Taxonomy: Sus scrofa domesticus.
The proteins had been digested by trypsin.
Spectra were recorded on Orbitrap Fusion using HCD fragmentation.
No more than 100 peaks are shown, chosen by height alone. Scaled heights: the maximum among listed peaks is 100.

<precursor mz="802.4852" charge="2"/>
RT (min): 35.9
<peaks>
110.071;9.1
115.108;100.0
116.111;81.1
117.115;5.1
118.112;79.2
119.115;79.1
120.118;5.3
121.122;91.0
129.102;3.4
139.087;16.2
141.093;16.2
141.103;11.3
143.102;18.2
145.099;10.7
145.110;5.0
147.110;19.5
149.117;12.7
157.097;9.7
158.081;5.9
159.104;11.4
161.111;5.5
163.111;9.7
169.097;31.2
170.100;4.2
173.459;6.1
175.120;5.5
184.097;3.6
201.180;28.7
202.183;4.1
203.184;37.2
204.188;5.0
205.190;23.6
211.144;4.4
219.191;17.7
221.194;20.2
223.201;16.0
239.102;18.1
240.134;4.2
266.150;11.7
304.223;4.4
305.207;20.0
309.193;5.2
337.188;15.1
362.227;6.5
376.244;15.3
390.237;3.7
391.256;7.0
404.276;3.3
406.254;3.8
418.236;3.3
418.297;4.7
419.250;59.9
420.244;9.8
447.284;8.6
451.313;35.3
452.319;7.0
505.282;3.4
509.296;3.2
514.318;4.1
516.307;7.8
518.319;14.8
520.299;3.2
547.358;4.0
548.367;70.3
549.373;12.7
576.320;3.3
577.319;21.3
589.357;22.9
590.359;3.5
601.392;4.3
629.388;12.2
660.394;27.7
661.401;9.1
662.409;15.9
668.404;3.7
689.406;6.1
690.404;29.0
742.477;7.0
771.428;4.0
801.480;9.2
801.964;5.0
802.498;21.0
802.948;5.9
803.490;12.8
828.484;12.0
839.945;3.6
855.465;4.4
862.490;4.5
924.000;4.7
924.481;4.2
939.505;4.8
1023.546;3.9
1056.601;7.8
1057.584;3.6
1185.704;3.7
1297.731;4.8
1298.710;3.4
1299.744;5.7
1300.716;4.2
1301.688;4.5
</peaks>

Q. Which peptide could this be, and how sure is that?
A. [iTRAQ8plex]-NPIIAQDPK[iTRAQ8plex]
Estimated confidence: 98%

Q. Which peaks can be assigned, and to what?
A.
451.313 → y1 +K[iTRAQ8plex]
548.367 → y2 +P
862.490 → y5 +AQD
1185.704 → y8 +PII
419.250 → b1 +[iTRAQ8plex]-N
516.307 → b2 +P
629.388 → b3 +I
742.477 → b4 +I
1056.601 → b7 +AQD
391.256 → a1
601.392 → a3
115.108 → reporter ion
116.111 → reporter ion
117.115 → reporter ion
118.112 → reporter ion
119.115 → reporter ion
120.118 → reporter ion
121.122 → reporter ion
452.319 → y1 isotope
549.373 → y2 isotope

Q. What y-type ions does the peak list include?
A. y1, y2, y5 and y8.